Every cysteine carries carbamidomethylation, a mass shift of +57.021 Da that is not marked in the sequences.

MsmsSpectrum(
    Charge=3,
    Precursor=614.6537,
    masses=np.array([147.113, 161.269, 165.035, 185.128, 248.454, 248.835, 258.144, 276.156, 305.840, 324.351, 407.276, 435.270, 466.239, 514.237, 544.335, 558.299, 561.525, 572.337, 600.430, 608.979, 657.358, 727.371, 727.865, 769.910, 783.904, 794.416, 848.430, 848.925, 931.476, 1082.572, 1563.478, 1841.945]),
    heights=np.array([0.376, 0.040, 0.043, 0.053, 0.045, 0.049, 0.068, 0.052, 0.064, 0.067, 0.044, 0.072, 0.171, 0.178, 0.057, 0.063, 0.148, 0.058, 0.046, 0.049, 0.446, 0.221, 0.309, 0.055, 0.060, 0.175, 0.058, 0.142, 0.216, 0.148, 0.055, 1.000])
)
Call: REQAEINDRLNNLEK
ID confidence: about even, 60%
Alternative assignments: none close
Observed mass: 1840.939 Da
Explained peaks: 147.113 = y1, 258.144 = y2-H2O, 276.156 = y2, 558.299 = y9^2, 608.979 = precursor-NH3^3, 727.371 = b6, 769.910 = y13-H2O^2, 783.904 = b13^2, 848.430 = b14^2, 1841.945 = precursor

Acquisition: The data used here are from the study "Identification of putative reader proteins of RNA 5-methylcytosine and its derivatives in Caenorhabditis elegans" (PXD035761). Taxonomy: Caenorhabditis elegans. Whole-worm lysate pulldown with biotinylated modified RNA baits; TCEP reduction, iodoacetamide alkylation, Lys-C/trypsin digestion, C18 desalting; nano RP-LC (50 cm EASY-Spray C18, 4 h gradient) on Q Exactive, DDA top-15 HCD; MaxQuant, iBAQ. The protease here was trypsin. MS used: Q Exactive. Charge deconvolution was applied to those fragments whose charge was readable.